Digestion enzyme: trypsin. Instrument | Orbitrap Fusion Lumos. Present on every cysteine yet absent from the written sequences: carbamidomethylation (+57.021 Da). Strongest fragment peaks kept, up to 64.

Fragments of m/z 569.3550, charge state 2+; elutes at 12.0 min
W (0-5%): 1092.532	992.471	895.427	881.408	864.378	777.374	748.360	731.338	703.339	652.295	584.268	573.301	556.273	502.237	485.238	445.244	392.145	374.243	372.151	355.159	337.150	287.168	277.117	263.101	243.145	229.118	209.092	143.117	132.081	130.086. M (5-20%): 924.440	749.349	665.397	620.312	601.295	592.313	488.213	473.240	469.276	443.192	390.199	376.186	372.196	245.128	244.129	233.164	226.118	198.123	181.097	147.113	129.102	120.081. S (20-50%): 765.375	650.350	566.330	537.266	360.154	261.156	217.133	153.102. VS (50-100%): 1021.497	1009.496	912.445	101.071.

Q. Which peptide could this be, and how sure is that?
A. LFLVVPPPQK
ID confidence: secure

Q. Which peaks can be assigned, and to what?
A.
| m/z | ion |
|---|---|
| 101.071 | Imm-Q |
| 261.156 | b2 |
| 566.330 | y5 |
| 129.102 | y1-18 |
| 120.081 | Imm-F |
| 147.113 | y1 |
| 233.164 | a2 |
| 469.276 | y4 |
| 665.397 | y6 |
| 130.086 | y1-17 |
| 374.243 | b3 |